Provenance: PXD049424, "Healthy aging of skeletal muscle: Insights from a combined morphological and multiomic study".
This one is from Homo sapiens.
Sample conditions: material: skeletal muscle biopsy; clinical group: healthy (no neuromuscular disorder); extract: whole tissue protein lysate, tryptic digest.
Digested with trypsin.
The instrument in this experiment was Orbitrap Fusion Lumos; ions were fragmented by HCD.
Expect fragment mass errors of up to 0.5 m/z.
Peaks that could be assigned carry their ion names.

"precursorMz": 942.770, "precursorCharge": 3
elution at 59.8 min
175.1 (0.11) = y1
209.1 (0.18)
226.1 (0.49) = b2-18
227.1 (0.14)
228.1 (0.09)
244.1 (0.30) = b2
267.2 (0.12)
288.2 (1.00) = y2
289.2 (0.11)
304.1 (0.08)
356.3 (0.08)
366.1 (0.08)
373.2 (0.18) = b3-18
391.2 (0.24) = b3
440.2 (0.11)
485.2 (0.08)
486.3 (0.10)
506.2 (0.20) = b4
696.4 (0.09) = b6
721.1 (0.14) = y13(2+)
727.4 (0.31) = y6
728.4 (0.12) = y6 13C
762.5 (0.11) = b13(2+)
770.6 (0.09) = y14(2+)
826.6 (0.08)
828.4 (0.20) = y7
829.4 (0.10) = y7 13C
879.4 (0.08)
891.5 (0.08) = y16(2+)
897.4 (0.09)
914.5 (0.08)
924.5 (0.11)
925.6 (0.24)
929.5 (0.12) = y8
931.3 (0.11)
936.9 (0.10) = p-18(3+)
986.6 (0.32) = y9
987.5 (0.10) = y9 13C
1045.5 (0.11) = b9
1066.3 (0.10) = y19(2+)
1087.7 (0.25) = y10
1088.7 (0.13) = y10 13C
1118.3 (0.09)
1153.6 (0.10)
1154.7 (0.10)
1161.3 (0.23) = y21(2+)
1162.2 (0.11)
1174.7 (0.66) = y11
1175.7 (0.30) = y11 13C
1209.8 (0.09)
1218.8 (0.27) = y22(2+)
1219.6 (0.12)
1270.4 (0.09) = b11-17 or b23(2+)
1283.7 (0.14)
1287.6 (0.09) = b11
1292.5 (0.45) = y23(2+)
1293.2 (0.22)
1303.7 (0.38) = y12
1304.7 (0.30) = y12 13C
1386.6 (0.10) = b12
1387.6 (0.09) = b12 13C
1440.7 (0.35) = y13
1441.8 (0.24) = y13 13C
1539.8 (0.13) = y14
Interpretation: DKFDSCSFDLEVHESTGTTPNIDIR (very strong)
Theoretical neutral mass: 2825.2814 Da
Intensity explained: 75%
Bonds covered: 16 of 24
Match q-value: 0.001
Taxon: Homo sapiens
Observed mass: 2825.288 Da
Order not shown by the fragments: D1-K2, S5-C6, S7-D9, L10-E11, P20-D23